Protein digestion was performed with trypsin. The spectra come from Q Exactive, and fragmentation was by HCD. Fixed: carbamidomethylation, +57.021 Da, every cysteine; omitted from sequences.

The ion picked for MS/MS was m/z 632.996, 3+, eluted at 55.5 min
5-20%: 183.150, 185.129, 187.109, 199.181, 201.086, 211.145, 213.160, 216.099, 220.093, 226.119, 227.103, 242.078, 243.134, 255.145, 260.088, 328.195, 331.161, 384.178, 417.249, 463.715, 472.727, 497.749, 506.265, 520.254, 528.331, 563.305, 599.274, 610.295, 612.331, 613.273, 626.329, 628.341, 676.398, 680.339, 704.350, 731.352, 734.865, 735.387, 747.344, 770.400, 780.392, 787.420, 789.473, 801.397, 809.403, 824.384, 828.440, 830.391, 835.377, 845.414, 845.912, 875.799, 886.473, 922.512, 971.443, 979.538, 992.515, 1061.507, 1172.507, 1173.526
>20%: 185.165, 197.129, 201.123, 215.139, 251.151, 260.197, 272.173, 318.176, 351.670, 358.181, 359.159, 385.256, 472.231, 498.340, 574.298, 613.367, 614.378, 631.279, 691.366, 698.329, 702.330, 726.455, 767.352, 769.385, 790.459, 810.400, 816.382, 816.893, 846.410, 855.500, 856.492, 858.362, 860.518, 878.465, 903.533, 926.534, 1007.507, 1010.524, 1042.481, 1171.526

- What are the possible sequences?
  VIHNSM[Oxidation]CIAEIDLIPR - 0.99

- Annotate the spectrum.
  185.165 is a2, 213.160 is b2, 255.145 is y2-17, 272.173 is y2, 385.256 is y3, 498.340 is y4, 613.367 is y5, 698.329 is b6, 726.455 is y6, 855.500 is y7, 858.362 is b7, 926.534 is y8, 971.443 is b8, 1042.481 is b9, 1171.526 is b10

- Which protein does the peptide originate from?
  TGF-beta receptor type-1 (TGFBR1, P36897), residues 65 to 80.

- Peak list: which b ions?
  b2, b6, b7, b8, b9 and b10.

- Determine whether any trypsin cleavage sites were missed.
  No missed cleavages.

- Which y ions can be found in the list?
  y2, y3, y4, y5, y6, y7 and y8.